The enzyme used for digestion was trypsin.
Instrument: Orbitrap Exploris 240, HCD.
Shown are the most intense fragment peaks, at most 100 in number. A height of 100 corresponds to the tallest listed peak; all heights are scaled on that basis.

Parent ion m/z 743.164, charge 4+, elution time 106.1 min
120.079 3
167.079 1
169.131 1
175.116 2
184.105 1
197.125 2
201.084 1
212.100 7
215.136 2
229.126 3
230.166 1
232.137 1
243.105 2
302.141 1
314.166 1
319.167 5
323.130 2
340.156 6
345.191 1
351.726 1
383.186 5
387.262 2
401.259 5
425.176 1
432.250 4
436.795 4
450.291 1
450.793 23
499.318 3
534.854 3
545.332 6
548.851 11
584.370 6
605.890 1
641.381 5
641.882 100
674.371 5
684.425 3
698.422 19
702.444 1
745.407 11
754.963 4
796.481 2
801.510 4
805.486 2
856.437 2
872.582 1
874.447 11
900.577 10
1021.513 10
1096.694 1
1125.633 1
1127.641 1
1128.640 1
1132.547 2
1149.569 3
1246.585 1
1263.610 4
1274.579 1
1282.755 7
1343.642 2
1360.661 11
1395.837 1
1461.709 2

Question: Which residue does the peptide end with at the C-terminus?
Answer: Arginine (R)

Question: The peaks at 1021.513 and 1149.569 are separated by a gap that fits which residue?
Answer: A gap of 128.056 fits glutamine (Q), residue mass 128.059.

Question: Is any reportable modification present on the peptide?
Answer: Yes. Mods: a TMT 6/10/11-plex tag on the N-terminus and a TMT 6/10/11-plex tag on K2.

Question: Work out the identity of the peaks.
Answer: 120.079 is immonium F, 169.131 is VP-CO internal, 175.116 is y1+, 184.105 is PN-CO internal, 197.125 is VP internal, 201.084 is EA internal, 212.100 is PN internal, 215.136 is IT internal, 230.166 is intact tag, 232.137 is y2+, 243.105 is NQ internal, 302.141 is y3-NH3+, 314.166 is AEL internal, 319.167 is y3+, 340.156 is PNQ internal, 345.191 is b1+, 351.726 is b2++, 383.186 is PVAD internal, 401.259 is b3++, 432.250 is y4+, 450.793 is b4++, 499.318 is b5++, 545.332 is y5+, 548.851 is b6++, 584.370 is b7++, 641.882 is b8++, 674.371 is y6+, 698.422 is b9++, 702.444 is b2+, 745.407 is y7+, 754.963 is b10++, 796.481 is b11-H2O++, 801.510 is b3+, 805.486 is b11++, 856.437 is y8-H2O+, 872.582 is a4+, 874.447 is y8+, 900.577 is b4+, 1021.513 is y9+, 1096.694 is b6+, 1132.547 is y10-NH3+, 1149.569 is y10+, 1246.585 is y11-NH3+, 1263.610 is y11+, 1282.755 is b8+, 1343.642 is y12-NH3+, 1360.661 is y12+, 1395.837 is b9+, 1461.709 is y13+

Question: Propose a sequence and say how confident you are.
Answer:
- [TMT6plex]-DK[TMT6plex]VVPVADIITPNQFEAELLSGR	99%

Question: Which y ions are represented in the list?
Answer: y1, y2, y3, y4, y5, y6, y7, y8, y9, y10, y11, y12 and y13.